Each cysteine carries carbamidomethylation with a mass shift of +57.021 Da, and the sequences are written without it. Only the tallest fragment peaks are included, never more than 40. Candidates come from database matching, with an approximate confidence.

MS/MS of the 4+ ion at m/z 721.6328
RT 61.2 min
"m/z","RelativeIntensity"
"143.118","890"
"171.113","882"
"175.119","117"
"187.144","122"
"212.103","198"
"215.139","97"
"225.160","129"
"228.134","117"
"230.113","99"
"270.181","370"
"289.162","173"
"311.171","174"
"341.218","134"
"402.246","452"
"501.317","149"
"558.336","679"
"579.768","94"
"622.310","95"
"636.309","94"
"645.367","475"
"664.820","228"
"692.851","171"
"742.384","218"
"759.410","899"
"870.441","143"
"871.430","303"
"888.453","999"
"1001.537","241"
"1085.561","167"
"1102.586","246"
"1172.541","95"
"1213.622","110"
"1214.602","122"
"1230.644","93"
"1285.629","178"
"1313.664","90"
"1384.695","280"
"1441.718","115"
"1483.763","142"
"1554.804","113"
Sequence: AVVAEEDTELRDLLVQTLENSGVLNR
How sure: almost certain
Molecular formula: C122H207N35O45 | Mass error: +1.2 ppm | Bonds covered: 17 of 25 | Neutral mass: 2882.502 Da
Assigned peaks: 175.119 = y1, 289.162 = y2, 402.246 = y3, 501.317 = y4, 558.336 = y5, 645.367 = y6, 759.410 = y7, 888.453 = y8, 1001.537 = y9, 1102.586 = y10, 1230.644 = y11, 171.113 = b2, 270.181 = b3, 341.218 = b4, 664.820 = b12++, 1441.718 = b13, 1554.804 = b14, 742.384 = y7-NH3, 870.441 = y8-H2O, 871.430 = y8-NH3, 1085.561 = y10-NH3, 143.118 = a2, 187.144 = internal TL-CO, 212.103 = internal QT-H2O, 215.139 = internal TL, 228.134 = internal VQ, 230.113 = internal QT

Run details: The origin of the sample is Homo sapiens. Fragmentation = HCD.